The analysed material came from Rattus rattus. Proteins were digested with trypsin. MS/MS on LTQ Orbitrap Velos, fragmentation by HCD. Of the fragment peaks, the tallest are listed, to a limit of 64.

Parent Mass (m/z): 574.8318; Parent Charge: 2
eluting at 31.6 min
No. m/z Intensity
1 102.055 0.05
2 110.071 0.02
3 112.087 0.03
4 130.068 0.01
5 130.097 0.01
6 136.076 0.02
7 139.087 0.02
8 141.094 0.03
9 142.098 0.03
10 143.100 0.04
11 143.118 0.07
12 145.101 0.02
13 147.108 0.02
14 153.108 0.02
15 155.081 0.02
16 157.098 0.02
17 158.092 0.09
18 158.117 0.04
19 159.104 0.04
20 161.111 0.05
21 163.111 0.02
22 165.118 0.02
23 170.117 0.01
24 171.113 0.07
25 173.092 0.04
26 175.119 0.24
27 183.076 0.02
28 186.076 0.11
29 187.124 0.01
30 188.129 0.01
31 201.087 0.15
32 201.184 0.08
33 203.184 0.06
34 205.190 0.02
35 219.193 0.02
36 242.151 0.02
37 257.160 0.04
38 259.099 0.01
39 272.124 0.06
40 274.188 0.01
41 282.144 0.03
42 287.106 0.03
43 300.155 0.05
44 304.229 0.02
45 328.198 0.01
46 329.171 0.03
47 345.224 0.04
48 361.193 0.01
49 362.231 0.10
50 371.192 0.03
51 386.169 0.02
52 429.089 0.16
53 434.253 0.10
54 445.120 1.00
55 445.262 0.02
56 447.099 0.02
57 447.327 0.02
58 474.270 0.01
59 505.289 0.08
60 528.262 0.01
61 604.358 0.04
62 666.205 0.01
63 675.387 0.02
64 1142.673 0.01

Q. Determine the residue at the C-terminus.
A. Arginine, written R.

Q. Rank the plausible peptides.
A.
1) (+304.21)-EAVAEAVR 99%

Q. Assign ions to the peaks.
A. 102.055 [imm E], 112.087 [imm R-NH3], 158.092 [y1-NH3], 175.119 [y1], 242.151 [int. AVA], 257.160 [y2-NH3], 272.124 [int. AEA], 274.188 [y2], 282.144 [int. VAE-H2O], 300.155 [int. VAE], 328.198 [y3-NH3], 345.224 [y3], 371.192 [int. AVAE], 434.253 [b1], 474.270 [y4], 505.289 [b2], 604.358 [b3], 675.387 [b4]

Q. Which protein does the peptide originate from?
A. Serine--tRNA ligase, mitochondrial (Sars2, D3ZM09, Rattus norvegicus), residues 111 to 118.